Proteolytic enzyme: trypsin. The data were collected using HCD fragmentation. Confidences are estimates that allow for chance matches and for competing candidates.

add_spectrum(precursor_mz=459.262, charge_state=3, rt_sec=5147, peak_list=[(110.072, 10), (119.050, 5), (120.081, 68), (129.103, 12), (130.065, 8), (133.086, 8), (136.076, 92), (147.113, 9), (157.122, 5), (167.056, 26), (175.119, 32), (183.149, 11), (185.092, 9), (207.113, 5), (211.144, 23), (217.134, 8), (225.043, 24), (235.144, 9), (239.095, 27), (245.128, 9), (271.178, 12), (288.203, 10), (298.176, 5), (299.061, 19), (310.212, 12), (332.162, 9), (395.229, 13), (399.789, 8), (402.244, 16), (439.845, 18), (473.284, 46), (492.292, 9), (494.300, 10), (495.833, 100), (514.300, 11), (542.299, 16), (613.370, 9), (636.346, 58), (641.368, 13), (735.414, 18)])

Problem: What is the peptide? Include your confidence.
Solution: FPSPLVVYANIR
Estimated confidence: 99%

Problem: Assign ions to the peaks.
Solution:
F immonium 120.081
Y immonium 136.076
y1+ 175.119
int PL-CO 183.149
int PS 185.092
int PL 211.144
a2+ 217.134
b2+ 245.128
y2-NH3+ 271.178
y2+ 288.203
int SPL 298.176
int PLV 310.212
b3+ 332.162
int PSPL 395.229
y3+ 402.244
y4+ 473.284
int PSPLV 494.300
y9-NH3++ 514.300
b5+ 542.299
a6+ 613.370
y5+ 636.346
b6+ 641.368
y6+ 735.414

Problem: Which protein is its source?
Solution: Calcium-activated chloride channel regulator 1 (CLCA1, A8K7I4), residues 604 to 615.

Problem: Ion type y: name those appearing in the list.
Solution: y1, y2, y3, y4, y5 and y6.

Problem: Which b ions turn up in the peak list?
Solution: b2, b3, b5 and b6.

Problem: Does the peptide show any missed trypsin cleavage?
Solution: No missed cleavages.